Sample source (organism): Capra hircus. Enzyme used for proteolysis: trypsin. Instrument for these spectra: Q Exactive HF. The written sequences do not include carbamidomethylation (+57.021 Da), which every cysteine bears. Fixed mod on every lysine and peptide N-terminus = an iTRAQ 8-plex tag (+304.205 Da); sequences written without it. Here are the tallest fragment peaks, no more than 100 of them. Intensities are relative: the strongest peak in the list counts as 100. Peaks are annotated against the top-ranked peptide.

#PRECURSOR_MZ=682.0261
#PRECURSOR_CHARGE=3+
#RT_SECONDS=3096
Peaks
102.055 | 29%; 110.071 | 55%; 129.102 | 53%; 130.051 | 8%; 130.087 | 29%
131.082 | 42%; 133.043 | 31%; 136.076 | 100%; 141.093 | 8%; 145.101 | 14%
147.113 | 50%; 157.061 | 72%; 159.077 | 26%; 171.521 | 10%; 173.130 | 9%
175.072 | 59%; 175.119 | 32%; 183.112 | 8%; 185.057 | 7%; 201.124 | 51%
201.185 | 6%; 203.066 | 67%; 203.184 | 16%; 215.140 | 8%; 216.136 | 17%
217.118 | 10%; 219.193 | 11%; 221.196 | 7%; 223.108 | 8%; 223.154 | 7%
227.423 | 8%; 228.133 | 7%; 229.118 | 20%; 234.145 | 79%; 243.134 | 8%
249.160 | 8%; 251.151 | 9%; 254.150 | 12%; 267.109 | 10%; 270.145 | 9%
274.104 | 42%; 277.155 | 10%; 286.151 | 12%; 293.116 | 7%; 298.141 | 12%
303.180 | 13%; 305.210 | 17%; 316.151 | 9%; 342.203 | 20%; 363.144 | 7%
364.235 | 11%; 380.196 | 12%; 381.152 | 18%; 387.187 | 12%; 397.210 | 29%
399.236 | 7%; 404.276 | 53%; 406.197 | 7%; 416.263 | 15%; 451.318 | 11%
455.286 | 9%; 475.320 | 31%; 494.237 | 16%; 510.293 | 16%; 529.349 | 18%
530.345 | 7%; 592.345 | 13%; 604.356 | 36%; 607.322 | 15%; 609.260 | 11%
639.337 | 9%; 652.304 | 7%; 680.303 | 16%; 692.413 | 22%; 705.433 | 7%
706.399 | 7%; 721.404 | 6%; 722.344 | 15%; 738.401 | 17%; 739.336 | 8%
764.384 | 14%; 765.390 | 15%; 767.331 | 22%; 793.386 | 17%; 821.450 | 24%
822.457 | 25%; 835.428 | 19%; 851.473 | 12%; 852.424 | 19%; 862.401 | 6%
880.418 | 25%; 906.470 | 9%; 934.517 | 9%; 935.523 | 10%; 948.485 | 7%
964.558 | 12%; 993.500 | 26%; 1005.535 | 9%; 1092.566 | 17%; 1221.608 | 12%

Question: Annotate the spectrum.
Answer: immonium E = 102.055; immonium C(cam) = 133.043; immonium Y = 136.076; y1+ = 175.119; y2-NH3+ = 286.151; y2+ = 303.180; y3-NH3+ = 399.236; b1+ = 404.276; y3+ = 416.263; b2+ = 475.320; y4+ = 529.349; b3+ = 604.356; y5+ = 692.413; b4+ = 764.384; y6+ = 821.450; y6+ isotope = 822.457; y7+ = 934.517; y7+ isotope = 935.523

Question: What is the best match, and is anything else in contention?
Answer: VAECSTGTLEYILQR 99%

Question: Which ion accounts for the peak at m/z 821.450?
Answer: The m/z 821.450 peak is y6+, meaning the last 6 residues (EYILQR), charge 1+.

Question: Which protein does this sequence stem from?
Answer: Alpha-ketoglutarate-dependent dioxygenase FTO (A0A8C2SG01), residues 297 to 311; number of other genes with the same peptide: 8.

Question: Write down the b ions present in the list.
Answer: b1, b2, b3 and b4.

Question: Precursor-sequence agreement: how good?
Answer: Error -2.4 ppm vs. calculated m/z 682.0277.